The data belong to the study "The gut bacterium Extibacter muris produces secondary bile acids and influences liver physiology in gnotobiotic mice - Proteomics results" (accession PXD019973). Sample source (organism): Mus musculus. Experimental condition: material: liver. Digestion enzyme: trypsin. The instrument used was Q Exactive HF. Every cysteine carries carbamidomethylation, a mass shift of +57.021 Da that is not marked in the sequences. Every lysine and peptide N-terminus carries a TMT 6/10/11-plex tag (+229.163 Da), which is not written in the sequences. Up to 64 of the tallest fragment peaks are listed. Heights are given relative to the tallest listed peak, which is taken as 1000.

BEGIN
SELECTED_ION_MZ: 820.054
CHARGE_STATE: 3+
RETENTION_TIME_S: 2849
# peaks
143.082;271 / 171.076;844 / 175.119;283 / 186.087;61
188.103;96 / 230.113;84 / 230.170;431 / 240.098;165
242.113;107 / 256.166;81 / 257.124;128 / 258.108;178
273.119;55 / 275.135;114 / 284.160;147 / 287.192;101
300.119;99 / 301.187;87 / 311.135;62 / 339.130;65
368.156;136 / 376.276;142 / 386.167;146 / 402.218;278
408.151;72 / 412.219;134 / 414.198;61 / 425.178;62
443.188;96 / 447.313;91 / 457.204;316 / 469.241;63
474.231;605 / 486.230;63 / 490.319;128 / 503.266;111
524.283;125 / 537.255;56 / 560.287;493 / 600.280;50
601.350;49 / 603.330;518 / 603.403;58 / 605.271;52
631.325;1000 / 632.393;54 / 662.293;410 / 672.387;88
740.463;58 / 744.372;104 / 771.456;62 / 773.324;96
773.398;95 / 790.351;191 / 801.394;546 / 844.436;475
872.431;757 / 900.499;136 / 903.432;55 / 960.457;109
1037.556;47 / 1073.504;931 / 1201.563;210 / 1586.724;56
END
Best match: GDTGAP[Oxidation]GAP[Oxidation]GSQGAP[Oxidation]GLQGMP[Oxidation]GER
Est. probability: 0.75
Also possible: nothing close
Fragment ions: 175.119: y(1) +R, 474.231: y(4) +P[Oxidation]GE, 605.271: y(5) +M, 662.293: y(6) +G, 790.351: y(7) +Q, 903.432: y(8) +L, 960.457: y(9) +G, 1073.504: y(10) +P[Oxidation], 537.255: y(10)++, 1201.563: y(12) +GA, 1586.724: y(16), 287.192: b(1) +G, 402.218: b(2) +D, 503.266: b(3) +T, 560.287: b(4) +G, 631.325: b(5) +A, 744.372: b(6) +P[Oxidation], 801.394: b(7) +G, 872.431: b(8) +A, 457.204: y(4)-NH3, 773.324: y(7)-NH3, 603.330: a(5), 773.398: a(7), 844.436: a(8), 143.082: internal P[Oxidation]G-CO, 171.076: internal P[Oxidation]G, 186.087: internal QG, 230.113: internal TGA, 240.098: internal P[Oxidation]GS-H2O, 242.113: internal GAP[Oxidation], 257.124: internal QGA, 258.108: internal P[Oxidation]GS, 273.119: internal GSQ, 284.160: internal P[Oxidation]GL, 300.119: internal P[Oxidation]GE, 386.167: internal P[Oxidation]GSQ, 412.219: internal P[Oxidation]GLQ, 443.188: internal P[Oxidation]GSQG, 469.241: internal P[Oxidation]GLQG, 600.280: internal P[Oxidation]GLQGM, 230.170: cleaved tag